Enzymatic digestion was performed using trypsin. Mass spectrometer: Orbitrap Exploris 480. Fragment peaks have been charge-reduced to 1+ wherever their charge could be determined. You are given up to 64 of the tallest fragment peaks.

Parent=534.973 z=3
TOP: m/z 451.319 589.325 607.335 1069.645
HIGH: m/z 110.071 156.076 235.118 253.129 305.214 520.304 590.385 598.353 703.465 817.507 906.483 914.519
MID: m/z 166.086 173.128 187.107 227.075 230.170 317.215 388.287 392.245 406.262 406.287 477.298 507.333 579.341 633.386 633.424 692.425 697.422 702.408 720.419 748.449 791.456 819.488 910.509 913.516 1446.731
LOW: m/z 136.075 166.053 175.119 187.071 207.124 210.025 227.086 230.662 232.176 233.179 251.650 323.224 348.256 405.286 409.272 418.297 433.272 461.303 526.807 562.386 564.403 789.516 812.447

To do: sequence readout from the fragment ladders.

The precursor is at m/z 534.973, its charge is 3+, and its neutral mass is 1601.897 Da.

y series | from C-terminus | start H2O + H+ (19.018):
y1 451.319: +432.301 = K(+304.21)
y2 598.353: +147.034 = M(+15.99)
y3 697.422: +99.069 = V
y4 812.447: +115.025 = D
Difference between MH+ and the last y ion: 790.46 = a gap (residues unknown)

From a start of one proton (1.007), the b ions read from the N-terminal end:
b1 392.245: +391.238 = S with the terminal +304.21
b2 520.304: +128.059 = Q
b3 607.335: +87.031 = S
b4 720.419: +113.084 = L/I
b5 791.456: +71.037 = A
b6 906.483: +115.027 = D
Step from the final b ion to the whole peptide (MH+ - H2O): 678.41 = a gap (residues unknown)

The spectrum matches (tmtpro)-SQSIADVM(ox)K(tmtpro), whose calculated mass is 1601.894 Da. Note that the steps do not separate L from I.

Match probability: 0.99
Explained peaks:
y1 451.319
y2 598.353
y3 697.422
y4 812.447
b1 392.245
b2 520.304
b3 607.335
b4 720.419
b5 791.456
b6 906.483
y3-CH4SO 633.424
y4-CH4SO 748.449
y5-CH4SO 819.488
b3-H2O 589.325
b4-H2O 702.408
a3 579.341
a4 692.425
AD internal 187.071
tag ion 305.214